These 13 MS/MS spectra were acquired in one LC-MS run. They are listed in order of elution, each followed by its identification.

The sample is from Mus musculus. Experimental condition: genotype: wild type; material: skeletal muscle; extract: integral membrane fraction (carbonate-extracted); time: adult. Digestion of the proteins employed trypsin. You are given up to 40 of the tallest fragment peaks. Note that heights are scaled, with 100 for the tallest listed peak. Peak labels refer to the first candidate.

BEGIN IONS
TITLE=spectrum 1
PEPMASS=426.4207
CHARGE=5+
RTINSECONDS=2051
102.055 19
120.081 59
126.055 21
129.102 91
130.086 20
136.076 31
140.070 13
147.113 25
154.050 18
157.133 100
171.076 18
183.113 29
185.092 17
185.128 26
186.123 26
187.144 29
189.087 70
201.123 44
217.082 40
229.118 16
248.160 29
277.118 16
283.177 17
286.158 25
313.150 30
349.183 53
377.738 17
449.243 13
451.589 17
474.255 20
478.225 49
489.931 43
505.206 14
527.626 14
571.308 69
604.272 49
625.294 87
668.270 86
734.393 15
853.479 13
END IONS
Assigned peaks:
102.055	Imm-E
129.102	y1-H2O
130.086	y1-NH3
147.113	y1
189.087	a2
217.082	b2
229.118	y4-NH3++
248.160	y2
283.177	int PGK
286.158	y5++
451.589	y13+++
474.255	y4
489.931	y14+++
527.626	y15+++
571.308	y5
734.393	y14++
853.479	y8
Suggested sequence: SEETTIDGKGKEPGKPPETK [good, 90%]
Mass error: -1.1 ppm
Backbone bonds with an ion: 9 of 19
Observed mass: 2127.067 Da
Order taken from the database: S1-E2, E3-T5, G8-E12, P13-K15, P17-E18

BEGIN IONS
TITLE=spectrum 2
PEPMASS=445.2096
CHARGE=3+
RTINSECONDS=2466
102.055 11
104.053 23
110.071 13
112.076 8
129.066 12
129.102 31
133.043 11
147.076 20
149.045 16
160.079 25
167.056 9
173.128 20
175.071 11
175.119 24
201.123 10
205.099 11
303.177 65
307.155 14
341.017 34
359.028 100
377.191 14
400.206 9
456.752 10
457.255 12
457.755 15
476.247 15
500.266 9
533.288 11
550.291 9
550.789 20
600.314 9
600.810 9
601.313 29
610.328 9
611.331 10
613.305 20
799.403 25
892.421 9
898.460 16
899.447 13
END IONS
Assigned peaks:
110.071	Imm-H
133.043	Imm-C(cam)
147.076	a2
175.071	b2
175.119	y1
307.155	y5++
400.206	y7++
476.247	y4
500.266	y9++
613.305	y5
799.403	y7
Suggested sequence: SSC(cam)TVSVHVSDR [firm, 99%]
Mass error: -1.7 ppm
Backbone bonds with an ion: 6 of 11
Observed mass: 1332.607 Da
Order taken from the database: T4-V5, S6-V7, V9-D11

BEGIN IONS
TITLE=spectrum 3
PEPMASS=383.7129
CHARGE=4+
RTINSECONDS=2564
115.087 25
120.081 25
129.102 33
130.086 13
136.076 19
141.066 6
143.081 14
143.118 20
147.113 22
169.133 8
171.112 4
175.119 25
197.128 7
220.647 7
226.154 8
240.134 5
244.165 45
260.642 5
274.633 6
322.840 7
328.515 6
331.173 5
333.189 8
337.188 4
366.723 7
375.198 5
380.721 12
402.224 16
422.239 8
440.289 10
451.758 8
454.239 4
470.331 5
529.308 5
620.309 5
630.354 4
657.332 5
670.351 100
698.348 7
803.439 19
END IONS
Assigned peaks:
120.081	Imm-F
129.102	b2++
130.086	y1-NH3
147.113	y1
220.647	y4++
226.154	y2-H2O
244.165	y2
380.721	b6++
440.289	y4
454.239	b7++
Suggested sequence: KKQEVFM(ox)ANPVPK [firm, 99%]
Mass error: -0.2 ppm
Backbone bonds with an ion: 6 of 12
Observed mass: 1530.822 Da
Order taken from the database: Q3-F6, A8-N9, P10-V11

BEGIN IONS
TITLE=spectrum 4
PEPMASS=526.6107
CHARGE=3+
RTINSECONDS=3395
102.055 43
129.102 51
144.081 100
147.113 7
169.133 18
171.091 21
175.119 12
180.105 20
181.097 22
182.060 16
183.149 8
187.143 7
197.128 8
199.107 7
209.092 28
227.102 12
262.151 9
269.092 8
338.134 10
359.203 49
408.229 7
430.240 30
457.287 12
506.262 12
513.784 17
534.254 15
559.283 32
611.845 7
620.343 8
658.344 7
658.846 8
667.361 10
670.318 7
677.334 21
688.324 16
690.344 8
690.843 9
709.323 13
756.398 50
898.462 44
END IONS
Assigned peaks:
102.055	a1
169.133	int PV-CO
175.119	y1
180.105	y3++
197.128	int PV
199.107	a2
209.092	b2-H2O
227.102	b2
262.151	y2
338.134	b3-H2O
359.203	y3
408.229	y11+++
430.240	y4
513.784	y9++
534.254	b5-H2O
559.283	y5
611.845	y11++
667.361	y12-H2O++
670.318	y6-H2O
688.324	y6
898.462	y8
Suggested sequence: EPEPVKPLEEAPSR [firm, 99%]
Mass error: +0.4 ppm
Backbone bonds with an ion: 10 of 13
Observed mass: 1576.810 Da
Order taken from the database: E1-P2, P4-V5, P7-L8

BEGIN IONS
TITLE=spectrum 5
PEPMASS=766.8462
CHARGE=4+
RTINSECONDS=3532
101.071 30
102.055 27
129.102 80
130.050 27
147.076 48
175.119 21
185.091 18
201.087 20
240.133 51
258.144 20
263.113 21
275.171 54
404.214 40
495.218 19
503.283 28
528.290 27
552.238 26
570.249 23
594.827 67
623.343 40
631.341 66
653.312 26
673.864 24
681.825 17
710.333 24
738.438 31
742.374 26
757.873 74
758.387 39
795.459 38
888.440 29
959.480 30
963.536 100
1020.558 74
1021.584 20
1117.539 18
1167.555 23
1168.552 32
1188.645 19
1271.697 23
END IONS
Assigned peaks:
101.071	Imm-Q
102.055	a1
130.050	y1-NH3
147.076	y1
258.144	y2-NH3
275.171	y2
404.214	y3
503.283	y4
631.341	y6
742.374	y7-NH3
888.440	y8
959.480	y9
1117.539	y11
Suggested sequence: ETPWHGQGQDQGQGPSQESAAEQGAVEKQ [good, 90%]
Mass error: +0.1 ppm
Backbone bonds with an ion: 8 of 28
Observed mass: 3063.356 Da
Order taken from the database: E1-E18, S19-A20, E22-Q23, G24-A25
Probable second peptide in the scan: GETGPAGPAGPIGPAGAR [z=2] - y1 175.119, y6 528.290, b7 570.249, y11 963.536, y12 1020.558, y14 1188.645

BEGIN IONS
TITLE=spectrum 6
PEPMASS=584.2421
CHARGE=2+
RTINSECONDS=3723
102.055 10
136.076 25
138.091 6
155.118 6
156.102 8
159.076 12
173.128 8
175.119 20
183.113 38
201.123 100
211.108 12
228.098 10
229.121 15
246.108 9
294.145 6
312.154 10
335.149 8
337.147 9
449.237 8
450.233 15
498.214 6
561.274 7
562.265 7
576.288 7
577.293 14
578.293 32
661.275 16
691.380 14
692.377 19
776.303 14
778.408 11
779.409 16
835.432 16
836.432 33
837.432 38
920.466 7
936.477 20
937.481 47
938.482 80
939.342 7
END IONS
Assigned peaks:
102.055	a1
136.076	Imm-Y
175.119	y1
201.123	a2
211.108	b2-H2O
229.121	b2
335.149	y2
498.214	y3
661.275	y4
776.303	y5
Suggested sequence: EVYDYYC(cam)R [firm, 99%]
Mass error: -0.5 ppm
Backbone bonds with an ion: 6 of 7
Observed mass: 1166.470 Da
Order taken from the database: E1-V2

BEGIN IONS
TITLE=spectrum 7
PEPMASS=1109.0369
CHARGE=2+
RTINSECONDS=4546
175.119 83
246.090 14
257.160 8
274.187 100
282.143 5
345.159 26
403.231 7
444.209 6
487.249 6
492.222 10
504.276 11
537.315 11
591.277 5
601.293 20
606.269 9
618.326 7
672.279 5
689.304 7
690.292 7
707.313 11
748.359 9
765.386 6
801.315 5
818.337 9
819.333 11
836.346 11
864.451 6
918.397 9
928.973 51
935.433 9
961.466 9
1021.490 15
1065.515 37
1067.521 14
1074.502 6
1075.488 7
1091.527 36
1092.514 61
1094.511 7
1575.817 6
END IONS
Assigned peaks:
175.119	y1
282.143	int PPS
537.315	y5
928.973	y18++
1021.490	y9
1065.515	y21++
1575.817	y15
Suggested sequence: SDSAPPSPVSATVPEEEPPAPR [good, 90%]
Mass error: -0.2 ppm
Backbone bonds with an ion: 6 of 21
Observed mass: 2216.059 Da
Order taken from the database: D2-A4, P5-S7, P8-V13, P14-E17, P18-P21

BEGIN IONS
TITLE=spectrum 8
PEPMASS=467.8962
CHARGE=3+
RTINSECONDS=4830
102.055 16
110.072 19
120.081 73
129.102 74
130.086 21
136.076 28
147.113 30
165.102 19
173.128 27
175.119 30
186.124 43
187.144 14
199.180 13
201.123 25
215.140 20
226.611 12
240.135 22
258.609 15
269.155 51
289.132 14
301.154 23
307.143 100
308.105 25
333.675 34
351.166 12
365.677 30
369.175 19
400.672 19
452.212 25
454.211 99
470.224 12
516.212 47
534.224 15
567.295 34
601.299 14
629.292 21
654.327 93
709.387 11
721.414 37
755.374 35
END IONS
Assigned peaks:
102.055	a1
120.081	Imm-F
129.102	y1-H2O
130.086	y1-NH3
147.113	y1
173.128	int SL-CO
187.144	int IT-CO
201.123	int SL
215.140	int IT
240.135	b2-H2O
258.609	b4-H2O++
289.132	y2-H2O
307.143	y2
308.105	int FC(cam)
365.677	b6-H2O++
369.175	b3-H2O
454.211	y3
470.224	b4-CH4SO
516.212	b4-H2O
534.224	b4
567.295	y4
629.292	b5-H2O
654.327	y5
755.374	y6
Suggested sequence: EKEM(ox)ITSLFC(cam)K [firm, 99%]
Mass error: -0.9 ppm
Backbone bonds with an ion: 7 of 10
Observed mass: 1400.667 Da
Order taken from the database: E1-M4

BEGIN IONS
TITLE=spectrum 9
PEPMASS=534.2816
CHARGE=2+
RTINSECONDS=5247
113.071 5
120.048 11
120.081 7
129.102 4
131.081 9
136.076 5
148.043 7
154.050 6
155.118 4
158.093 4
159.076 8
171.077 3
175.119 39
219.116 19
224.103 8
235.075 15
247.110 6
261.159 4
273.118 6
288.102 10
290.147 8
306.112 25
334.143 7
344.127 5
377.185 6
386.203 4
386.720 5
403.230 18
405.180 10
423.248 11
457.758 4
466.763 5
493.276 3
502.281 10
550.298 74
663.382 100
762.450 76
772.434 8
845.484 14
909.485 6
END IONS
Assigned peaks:
120.081	Imm-F
131.081	a2
158.093	y1-NH3
159.076	b2
175.119	y1
219.116	int M(ox)V-CO
235.075	int SM(ox)
247.110	int M(ox)V
261.159	int LF
273.118	y2-NH3
288.102	b3-H2O
290.147	y2
306.112	b3
334.143	int SM(ox)V
377.185	a4
386.203	y3-NH3
403.230	y3
405.180	b4
502.281	parent-CH4SO++
550.298	y4
663.382	y5
762.450	y6
845.484	y7-CH4SO
909.485	y7
Suggested sequence: ASM(ox)VLFLDR [firm, 99%]
Mass error: +0.5 ppm
Backbone bonds with an ion: 7 of 8
Observed mass: 1066.549 Da
Order taken from the database: A1-S2

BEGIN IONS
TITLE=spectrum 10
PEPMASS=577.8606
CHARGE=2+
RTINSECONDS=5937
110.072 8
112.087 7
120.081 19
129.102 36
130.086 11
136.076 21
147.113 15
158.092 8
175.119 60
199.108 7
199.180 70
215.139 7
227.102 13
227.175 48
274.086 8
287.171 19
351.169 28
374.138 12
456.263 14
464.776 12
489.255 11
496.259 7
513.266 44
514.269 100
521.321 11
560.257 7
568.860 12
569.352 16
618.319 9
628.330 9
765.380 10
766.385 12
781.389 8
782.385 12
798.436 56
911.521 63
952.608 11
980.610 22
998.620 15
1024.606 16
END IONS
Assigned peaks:
112.087	Imm-R-NH3
158.092	y1-NH3
175.119	y1
199.180	a2
227.175	b2
456.263	y7-NH3++
464.776	y7++
489.255	y3
521.321	y8++
568.860	parent-H2O++
569.352	parent-NH3++
628.330	y4-NH3
798.436	y6-NH3
911.521	y7-NH3
952.608	a8
980.610	b8
1024.606	y8-NH3
Suggested sequence: LLLGLRWQR [firm, 99%]
Mass error: -1.5 ppm
Backbone bonds with an ion: 4 of 8
Observed mass: 1153.707 Da
Order taken from the database: L3-R6, W7-Q8

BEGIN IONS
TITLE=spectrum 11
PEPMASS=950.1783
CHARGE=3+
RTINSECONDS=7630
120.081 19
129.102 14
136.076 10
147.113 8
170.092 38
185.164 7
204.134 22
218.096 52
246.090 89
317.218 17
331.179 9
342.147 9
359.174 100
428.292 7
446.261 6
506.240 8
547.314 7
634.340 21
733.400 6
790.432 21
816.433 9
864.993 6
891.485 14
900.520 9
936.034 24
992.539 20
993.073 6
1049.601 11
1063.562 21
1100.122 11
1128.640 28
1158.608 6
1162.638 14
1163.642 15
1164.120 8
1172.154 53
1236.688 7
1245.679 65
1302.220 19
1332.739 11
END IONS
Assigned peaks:
120.081	Imm-F
129.102	y1-H2O
147.113	y1
204.134	y2
218.096	a2
246.090	b2
317.218	y3
331.179	a3
342.147	b3-NH3
359.174	b3
446.261	y4
506.240	b4
547.314	y5
900.520	y19++
936.034	y20++
1049.601	y22++
1100.122	y23++
1128.640	y24++
1163.642	y25-NH3++
1172.154	y25++
1236.688	y26-H2O++
1245.679	y26++
1302.220	y27++
Suggested sequence: NMLFSGTNIASGKALGVAVATGLQTELGK [good, 90%]
Mass error: -1.2 ppm
Backbone bonds with an ion: 13 of 28
Observed mass: 2847.513 Da
Order taken from the database: N1-M2, N8-I9, S11-Q24

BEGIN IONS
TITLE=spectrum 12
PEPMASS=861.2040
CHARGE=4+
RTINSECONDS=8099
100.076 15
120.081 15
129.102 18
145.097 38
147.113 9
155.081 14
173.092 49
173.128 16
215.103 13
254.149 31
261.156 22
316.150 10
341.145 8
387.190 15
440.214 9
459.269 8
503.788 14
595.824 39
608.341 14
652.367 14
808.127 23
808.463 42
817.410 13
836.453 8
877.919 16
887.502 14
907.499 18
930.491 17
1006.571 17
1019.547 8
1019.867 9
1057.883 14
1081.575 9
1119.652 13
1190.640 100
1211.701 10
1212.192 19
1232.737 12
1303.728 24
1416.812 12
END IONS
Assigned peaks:
120.081	Imm-F
129.102	y1-H2O
145.097	a2
147.113	y1
155.081	b2-H2O
173.092	b2
215.103	int VD
254.149	b3-H2O
261.156	y2
316.150	int TVD
387.190	b4
440.214	b5-H2O
595.824	y10++
608.341	y5
652.367	y11++
808.127	y21+++
808.463	y21+++ isotope
836.453	y7
1190.640	y10
1211.701	y21++
1212.192	y21++ isotope
1303.728	y11
1416.812	y12
Suggested sequence: ATVDAEGNFDPRPVETLNVIIPEKLDSFINK [good, 90%]
Mass error: +1.2 ppm
Backbone bonds with an ion: 10 of 30
Observed mass: 3440.787 Da
Order taken from the database: A1-T2, V3-D4, A5-D10, P11-V19, P22-K24, L25-D26, S27-I29

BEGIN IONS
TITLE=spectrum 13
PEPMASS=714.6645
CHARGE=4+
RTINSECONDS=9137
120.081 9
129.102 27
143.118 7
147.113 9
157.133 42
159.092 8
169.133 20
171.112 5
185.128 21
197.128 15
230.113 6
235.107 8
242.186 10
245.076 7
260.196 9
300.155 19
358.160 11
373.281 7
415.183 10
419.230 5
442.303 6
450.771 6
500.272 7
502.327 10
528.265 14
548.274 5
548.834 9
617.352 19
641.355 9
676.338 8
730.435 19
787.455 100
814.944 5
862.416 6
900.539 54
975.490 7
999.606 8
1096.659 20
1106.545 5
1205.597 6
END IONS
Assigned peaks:
120.081	Imm-F
129.102	y1-H2O
143.118	int IG-CO
147.113	y1
157.133	a2
159.092	Imm-W
169.133	int PV-CO
171.112	int IG
185.128	b2
197.128	int PV
230.113	int TQ
242.186	y2-H2O
245.076	int DE
260.196	y2
300.155	b3
358.160	int LDE
373.281	y3
415.183	int GLDE
442.303	int LKIS
450.771	y8++
502.327	y4
548.274	b5
548.834	y10++
617.352	y5
730.435	y6
787.455	y7
814.944	b14-H2O++
862.416	b7
900.539	y8
975.490	b8
999.606	y9
1096.659	y10
1106.545	b9
1205.597	b10
Suggested sequence: ALDFTQWLMVLKISLPVIGLDELLK [firm, 99%]
Mass error: +0.2 ppm
Backbone bonds with an ion: 17 of 24
Observed mass: 2854.629 Da
Order taken from the database: A1-L2, F4-T5, Q6-W7, L11-L15